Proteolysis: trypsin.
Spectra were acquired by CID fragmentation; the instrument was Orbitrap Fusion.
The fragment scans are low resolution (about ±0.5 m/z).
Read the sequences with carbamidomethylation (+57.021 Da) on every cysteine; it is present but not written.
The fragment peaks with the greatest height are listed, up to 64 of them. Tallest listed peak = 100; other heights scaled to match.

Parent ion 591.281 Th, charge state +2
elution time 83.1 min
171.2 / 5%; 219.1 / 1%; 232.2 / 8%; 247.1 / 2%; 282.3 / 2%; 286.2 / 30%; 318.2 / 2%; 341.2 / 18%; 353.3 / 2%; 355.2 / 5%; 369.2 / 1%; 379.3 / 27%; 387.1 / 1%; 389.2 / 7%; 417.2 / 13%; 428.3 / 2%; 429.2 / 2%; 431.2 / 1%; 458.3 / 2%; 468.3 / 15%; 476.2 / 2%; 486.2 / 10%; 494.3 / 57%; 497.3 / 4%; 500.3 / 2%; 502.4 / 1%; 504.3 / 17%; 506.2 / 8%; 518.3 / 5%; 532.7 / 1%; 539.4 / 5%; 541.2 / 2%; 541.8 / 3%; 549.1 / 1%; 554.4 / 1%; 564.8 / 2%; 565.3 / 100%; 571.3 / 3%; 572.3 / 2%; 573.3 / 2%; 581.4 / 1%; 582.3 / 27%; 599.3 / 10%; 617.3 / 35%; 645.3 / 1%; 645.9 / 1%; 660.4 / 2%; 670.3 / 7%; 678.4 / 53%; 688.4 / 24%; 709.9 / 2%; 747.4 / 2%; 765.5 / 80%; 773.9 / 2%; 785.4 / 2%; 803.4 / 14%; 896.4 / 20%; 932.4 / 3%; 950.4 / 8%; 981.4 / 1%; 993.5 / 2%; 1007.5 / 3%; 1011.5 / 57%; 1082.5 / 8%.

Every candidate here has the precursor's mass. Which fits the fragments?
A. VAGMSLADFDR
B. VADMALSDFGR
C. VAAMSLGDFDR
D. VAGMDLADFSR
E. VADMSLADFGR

Option E. Looking at matched b and y ions, we get 6 for A, 17 for B, 7 for C, 6 for D and 20 for E.

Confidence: 99%
Fragment assignments: y5 = 565.3, y7 = 765.5, y9 = 1011.5, y4 = 494.3, y6 = 678.4, b6 = 617.3, b3 = 286.2, y3 = 379.3, precursor-H2O++ = 582.3, b7 = 688.4, y8 = 896.4, b5 = 504.3, b8 = 803.4, b4 = 417.2, b6-H2O = 599.3, b5-H2O = 486.2, y2 = 232.2, y9++ = 506.2, b9 = 950.4, y10 = 1082.5, b7-H2O = 670.3, a4 = 389.2, b2 = 171.2, y9-H2O++ = 497.3, y10++ = 541.8, b10 = 1007.5, b9-H2O = 932.4, b8-H2O = 785.4, y9-H2O = 993.5